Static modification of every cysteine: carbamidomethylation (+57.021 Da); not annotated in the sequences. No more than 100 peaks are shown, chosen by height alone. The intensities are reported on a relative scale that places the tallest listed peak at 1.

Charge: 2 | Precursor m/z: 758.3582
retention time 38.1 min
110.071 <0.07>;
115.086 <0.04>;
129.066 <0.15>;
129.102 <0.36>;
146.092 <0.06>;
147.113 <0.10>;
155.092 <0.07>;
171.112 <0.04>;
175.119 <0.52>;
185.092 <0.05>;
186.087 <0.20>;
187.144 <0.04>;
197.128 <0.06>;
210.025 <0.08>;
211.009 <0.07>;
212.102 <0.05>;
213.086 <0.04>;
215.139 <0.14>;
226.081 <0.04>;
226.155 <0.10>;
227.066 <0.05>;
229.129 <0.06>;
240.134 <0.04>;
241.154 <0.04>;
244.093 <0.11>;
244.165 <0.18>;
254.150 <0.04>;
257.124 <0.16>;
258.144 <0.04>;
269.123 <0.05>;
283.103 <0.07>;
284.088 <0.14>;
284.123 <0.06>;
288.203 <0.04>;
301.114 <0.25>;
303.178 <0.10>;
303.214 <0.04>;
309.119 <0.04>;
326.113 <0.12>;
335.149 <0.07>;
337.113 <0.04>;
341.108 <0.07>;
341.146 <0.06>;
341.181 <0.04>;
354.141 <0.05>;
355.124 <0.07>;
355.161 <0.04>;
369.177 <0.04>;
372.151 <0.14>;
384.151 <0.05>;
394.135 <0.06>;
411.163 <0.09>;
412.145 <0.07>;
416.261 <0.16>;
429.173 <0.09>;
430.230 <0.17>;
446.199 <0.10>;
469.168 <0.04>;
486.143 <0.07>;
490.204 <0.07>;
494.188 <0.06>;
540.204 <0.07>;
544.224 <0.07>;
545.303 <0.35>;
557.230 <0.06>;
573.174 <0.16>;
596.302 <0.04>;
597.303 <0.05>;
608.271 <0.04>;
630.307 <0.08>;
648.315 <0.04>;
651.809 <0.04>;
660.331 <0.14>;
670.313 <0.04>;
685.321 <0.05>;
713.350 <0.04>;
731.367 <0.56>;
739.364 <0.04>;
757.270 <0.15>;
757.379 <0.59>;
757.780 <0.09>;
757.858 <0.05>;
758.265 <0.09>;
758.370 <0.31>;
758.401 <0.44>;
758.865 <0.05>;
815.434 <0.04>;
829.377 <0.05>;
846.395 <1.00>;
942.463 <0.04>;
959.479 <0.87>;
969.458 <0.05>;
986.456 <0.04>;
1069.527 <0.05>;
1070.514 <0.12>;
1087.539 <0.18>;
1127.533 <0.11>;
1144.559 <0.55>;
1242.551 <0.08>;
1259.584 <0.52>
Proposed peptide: AGQDGQIDADELQR
Probability: 99%
Other contenders: none
PTMs: none
Molecular formula: C60H98N20O26
Monoisotopic mass: 1514.6961 Da
Error: +3.8 ppm
Share of listed intensity explained: 54%
Bonds covered: 12 of 13
Ions assigned: 175.119 y_1 | 303.178 y_2 | 416.261 y_3 | 545.303 y_4 | 660.331 y_5 | 731.367 y_6 | 846.395 y_7 | 959.479 y_8 | 1087.539 y_9 | 1144.559 y_10 | 1259.584 y_11 | 129.066 b_2 | 257.124 b_3 | 372.151 b_4 | 429.173 b_5 | 557.230 b_6 | 670.313 b_7 | 1069.527 y_9-H2O | 1070.514 y_9-NH3 | 1127.533 y_10-NH3 | 1242.551 y_11-NH3 | 685.321 y_12-H2O++ | 354.141 b_4-H2O | 355.124 b_4-NH3 | 411.163 b_5-H2O | 412.145 b_5-NH3 | 540.204 b_6-NH3 | 229.129 a_3 | 186.087 internal GQ | 244.093 internal QD | 301.114 internal GQD

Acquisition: Source species: Homo sapiens. MS/MS fragmentation: HCD.